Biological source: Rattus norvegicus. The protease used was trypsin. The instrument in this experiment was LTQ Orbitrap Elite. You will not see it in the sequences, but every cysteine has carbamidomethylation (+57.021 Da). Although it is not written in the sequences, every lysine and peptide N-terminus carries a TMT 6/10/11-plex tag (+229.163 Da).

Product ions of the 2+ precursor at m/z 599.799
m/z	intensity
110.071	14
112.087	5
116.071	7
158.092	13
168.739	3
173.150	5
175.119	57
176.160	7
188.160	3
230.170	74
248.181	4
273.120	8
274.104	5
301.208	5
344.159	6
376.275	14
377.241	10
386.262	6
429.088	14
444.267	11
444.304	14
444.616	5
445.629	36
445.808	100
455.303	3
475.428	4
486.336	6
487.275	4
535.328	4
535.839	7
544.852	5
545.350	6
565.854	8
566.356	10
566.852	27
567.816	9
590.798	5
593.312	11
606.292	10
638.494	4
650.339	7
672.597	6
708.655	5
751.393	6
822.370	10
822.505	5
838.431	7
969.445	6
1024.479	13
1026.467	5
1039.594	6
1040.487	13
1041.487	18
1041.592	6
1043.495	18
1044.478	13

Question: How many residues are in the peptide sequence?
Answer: 9 residues in total.

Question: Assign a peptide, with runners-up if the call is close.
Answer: FSEGTSADR
ID confidence: secure

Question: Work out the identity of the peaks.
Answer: 175.119 is y1+ | 606.292 is y6+ | 822.370 is y8+ | 377.241 is b1+ | 593.312 is b3+ | 650.339 is b4+ | 751.393 is b5+ | 838.431 is b6+ | 1024.479 is b8+ | 158.092 is y1-NH3+ | 273.120 is y2-NH3+ | 344.159 is y3-NH3+ | 590.798 is p-H2O++ | 274.104 is int(SEG) | 112.087 is imm. R-NH3 | 230.170 is tag ion